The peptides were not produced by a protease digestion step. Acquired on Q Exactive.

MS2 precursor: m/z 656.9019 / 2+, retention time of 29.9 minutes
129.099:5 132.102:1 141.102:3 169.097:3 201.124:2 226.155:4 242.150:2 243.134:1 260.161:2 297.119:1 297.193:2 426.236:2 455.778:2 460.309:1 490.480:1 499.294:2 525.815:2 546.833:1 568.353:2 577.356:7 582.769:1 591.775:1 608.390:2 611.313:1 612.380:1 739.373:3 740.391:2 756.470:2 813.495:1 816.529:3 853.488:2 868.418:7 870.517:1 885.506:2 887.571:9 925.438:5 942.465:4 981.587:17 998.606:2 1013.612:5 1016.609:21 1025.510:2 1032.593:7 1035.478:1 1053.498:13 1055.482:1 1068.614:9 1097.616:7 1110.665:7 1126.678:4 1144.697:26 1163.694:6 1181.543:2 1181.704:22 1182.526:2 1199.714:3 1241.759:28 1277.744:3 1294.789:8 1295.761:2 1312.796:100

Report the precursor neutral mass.
(m/z − 1.00728) × 2 = 1311.789 Da.

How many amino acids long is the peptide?
Residue count: 12.

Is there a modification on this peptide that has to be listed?
None to report.

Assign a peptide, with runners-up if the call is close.
APKEASRLKSIL (high)

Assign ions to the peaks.
y1 (132.102), a2 (141.102), b2 (169.097), int SI (201.124), int PK (226.155), b3 (297.193), b4 (426.236), y4 (460.309), b10-H2O²⁺ (525.815), y11-H2O²⁺ (612.380), b7 (740.391), y7 (816.529), b8 (853.488), y8 (887.571), b9 (981.587), y9-H2O (998.606), y9 (1016.609), b10 (1068.614), y10-H2O (1126.678), y10 (1144.697), b11-H2O (1163.694), b11 (1181.704), y11 (1241.759), prec (1312.796)

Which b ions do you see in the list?
b2, b3, b4, b7, b8, b9, b10 and b11.

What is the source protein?
Protein LLP homolog (LLPH, Q9BRT6), residues 22 to 33.

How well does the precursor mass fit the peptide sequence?
The deviation from the calculated m/z of 656.9010 is +1.4 ppm.

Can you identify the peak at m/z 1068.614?
The signal at m/z 1068.614 is annotated b10: the first 10 residues (APKEASRLKS), charge 1+.